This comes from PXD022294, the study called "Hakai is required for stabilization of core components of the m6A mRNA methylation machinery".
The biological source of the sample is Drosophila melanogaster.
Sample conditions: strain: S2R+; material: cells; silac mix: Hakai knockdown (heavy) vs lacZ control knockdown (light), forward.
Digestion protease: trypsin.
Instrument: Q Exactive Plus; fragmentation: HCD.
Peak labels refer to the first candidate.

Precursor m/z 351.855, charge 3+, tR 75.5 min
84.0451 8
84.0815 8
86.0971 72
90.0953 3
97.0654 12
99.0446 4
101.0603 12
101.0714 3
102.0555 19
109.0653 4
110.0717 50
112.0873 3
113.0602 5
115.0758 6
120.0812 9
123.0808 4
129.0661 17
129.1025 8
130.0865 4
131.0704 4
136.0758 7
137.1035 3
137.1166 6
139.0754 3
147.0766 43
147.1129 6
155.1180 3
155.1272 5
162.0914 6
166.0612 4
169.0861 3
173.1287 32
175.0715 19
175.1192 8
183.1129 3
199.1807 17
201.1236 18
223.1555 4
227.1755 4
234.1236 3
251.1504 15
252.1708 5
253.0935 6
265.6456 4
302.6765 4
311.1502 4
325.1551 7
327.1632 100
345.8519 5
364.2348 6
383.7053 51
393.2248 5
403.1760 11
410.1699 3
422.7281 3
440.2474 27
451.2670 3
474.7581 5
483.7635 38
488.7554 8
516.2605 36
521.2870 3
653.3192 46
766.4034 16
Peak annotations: 86.10 (Imm-L/I) | 110.07 (Imm-H) | 112.09 (Imm-R-NH3) | 147.08 (a(2)) | 173.13 (int(SL-CO)) | 175.07 (b(2)) | 175.12 (y(1)) | 183.11 (int(SL-H2O)) | 199.18 (int(LL-CO)) | 201.12 (int(SL)) | 223.16 (int(LH-CO)) | 227.18 (int(LL)) | 251.15 (int(LH)) | 327.16 (y(4)++) | 345.85 (p-H2O+++) | 364.23 (int(LLH)) | 383.71 (y(5)++) | 403.18 (y(2)) | 440.25 (y(6)++) | 451.27 (int(SLLH)) | 474.76 (y(7)-H2O++) | 483.76 (y(7)++) | 516.26 (y(3)) | 653.32 (y(4)) | 766.40 (y(5))
Leading candidate: SSLLHLC[Nethylmaleimide]R
Est. probability: 0.99
Mods: N-ethylmaleimide on C7; Calculated mass: 1052.5437 Da; Explained intensity: 73%; Backbone bonds with an ion: 7 of 7; From protein: GH21176p (Hyccin, Q7K1C5); Position in protein: 195-202; Organism: Drosophila melanogaster; Observed mass: 1052.543 Da